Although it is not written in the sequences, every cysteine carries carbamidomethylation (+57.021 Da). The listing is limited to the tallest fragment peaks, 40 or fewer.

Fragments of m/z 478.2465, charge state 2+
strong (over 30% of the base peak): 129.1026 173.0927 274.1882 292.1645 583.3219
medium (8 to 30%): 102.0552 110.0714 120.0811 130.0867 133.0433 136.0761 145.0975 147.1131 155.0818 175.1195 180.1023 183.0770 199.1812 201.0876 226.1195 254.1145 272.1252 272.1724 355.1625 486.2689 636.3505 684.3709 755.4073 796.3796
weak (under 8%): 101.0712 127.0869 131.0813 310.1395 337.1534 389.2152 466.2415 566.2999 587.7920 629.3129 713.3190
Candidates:
1) EAATPPDVR (confidence 0.99)
Formula: C40H66N12O15; Intensity explained: 60%; Bonds covered: 7 of 8
Fragment annotation:
102.06,a1
173.09,a2
175.12,y1
183.08,b2-18
201.09,b2
254.11,b3-18
272.13,b3
274.19,y2
292.16,y5^2+
310.14,PPD internal
355.16,b4-18
389.22,y3
486.27,y4
566.30,y5-17
583.32,y5
684.37,y6
755.41,y7

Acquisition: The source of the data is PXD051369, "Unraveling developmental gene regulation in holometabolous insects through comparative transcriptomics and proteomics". The sample derives from Bombyx mori. Sample conditions: material: whole animal; time: pupa, day 3 post-pupation; stage: pupa. Proteins were cut into peptides with trypsin. For these measurements the instrument was Orbitrap Exploris 480 and fragmentation was done by HCD.